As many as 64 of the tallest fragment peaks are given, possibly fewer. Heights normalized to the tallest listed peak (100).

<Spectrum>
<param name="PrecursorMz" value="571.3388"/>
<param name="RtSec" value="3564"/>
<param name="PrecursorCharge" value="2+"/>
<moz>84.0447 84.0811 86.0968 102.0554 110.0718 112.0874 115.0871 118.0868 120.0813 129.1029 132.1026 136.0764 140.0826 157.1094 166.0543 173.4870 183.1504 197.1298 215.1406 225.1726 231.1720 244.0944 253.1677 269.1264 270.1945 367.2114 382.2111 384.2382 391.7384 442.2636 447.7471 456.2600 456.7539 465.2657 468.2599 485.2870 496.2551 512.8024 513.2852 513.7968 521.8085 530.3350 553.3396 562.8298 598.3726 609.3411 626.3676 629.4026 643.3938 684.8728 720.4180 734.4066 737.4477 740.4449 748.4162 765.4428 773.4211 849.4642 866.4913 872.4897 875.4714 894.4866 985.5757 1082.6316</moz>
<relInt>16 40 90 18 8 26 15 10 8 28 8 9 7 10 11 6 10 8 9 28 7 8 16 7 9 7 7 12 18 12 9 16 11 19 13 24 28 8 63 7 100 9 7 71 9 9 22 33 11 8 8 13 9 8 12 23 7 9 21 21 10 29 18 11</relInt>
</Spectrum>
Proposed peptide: RLNELRELV 0.99
Chemical formula: C49H88N16O15; Precursor error: +1.3 ppm; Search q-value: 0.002; From protein: Pericentriolar material 1 protein (PCM1, Q15154); Residues: 499-507; Taxon: Homo sapiens; Measured neutral mass: 1140.663 Da
Peak annotations:
immonium E-H2O: 84.0447
immonium L/I: 86.0968
immonium E: 102.0554
immonium R-NH3: 112.0874
y1: 118.0868
y2: 231.1720
internal NE: 244.0944
b2-NH3: 253.1677
b2: 270.1945
b3-NH3: 367.2114
b3: 384.2382
b6^2: 391.7384
b7-NH3^2: 447.7471
b7^2: 456.2600
a4: 485.2870
b4-NH3: 496.2551
b8^2: 512.8024
b4: 513.2852
prec-NH3^2: 562.8298
a5: 598.3726
b5-NH3: 609.3411
b5: 626.3676
y5: 629.4026
b6-NH3: 765.4428
y7: 872.4897
b7-NH3: 894.4866
y8: 985.5757

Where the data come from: Organism: Homo sapiens. The peptides were analyzed without enzymatic digestion. Spectra from Orbitrap Fusion, fragmentation method HCD.